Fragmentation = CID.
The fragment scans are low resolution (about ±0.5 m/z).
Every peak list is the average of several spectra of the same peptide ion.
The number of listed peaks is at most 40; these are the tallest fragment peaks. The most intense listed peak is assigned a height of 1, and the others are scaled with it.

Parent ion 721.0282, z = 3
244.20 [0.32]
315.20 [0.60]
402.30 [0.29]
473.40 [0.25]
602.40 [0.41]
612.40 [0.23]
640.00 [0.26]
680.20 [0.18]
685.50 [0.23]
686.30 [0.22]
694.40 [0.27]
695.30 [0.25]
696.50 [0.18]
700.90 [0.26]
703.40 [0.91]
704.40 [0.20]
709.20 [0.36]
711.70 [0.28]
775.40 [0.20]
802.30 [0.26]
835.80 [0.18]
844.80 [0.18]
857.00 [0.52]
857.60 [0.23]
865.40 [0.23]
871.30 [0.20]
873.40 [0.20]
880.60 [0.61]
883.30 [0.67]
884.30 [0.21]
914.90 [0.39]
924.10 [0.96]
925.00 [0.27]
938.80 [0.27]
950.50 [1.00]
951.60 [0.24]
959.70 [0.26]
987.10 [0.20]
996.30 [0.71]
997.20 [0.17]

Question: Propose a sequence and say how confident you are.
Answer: GLDYYTGIIYEAVTEASAPK [99%]

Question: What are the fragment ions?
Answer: [(244.20, "y2"), (315.20, "y3"), (402.30, "y4"), (473.40, "y5"), (602.40, "y6"), (612.40, "b5"), (640.00, "y12++"), (703.40, "y7"), (704.40, "y7 isotope"), (775.40, "y15++"), (802.30, "y8"), (844.80, "b15++"), (857.00, "y16++"), (865.40, "b8-H2O"), (873.40, "y9"), (880.60, "b16++"), (883.30, "b8"), (884.30, "b8 isotope"), (914.90, "b17-H2O++"), (924.10, "b17++"), (938.80, "y17++"), (950.50, "b18-H2O++"), (959.70, "b18++"), (987.10, "y18-H2O++"), (996.30, "y18++")]

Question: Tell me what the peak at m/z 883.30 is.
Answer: At m/z 883.30 the ion is b8, which denotes the first 8 residues (GLDYYTGI), charge 1+.

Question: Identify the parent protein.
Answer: Histidine--tRNA ligase, mitochondrial (hts1, O43011), residues 360 to 379.

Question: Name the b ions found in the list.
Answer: b5, b8, b15, b16, b17 and b18.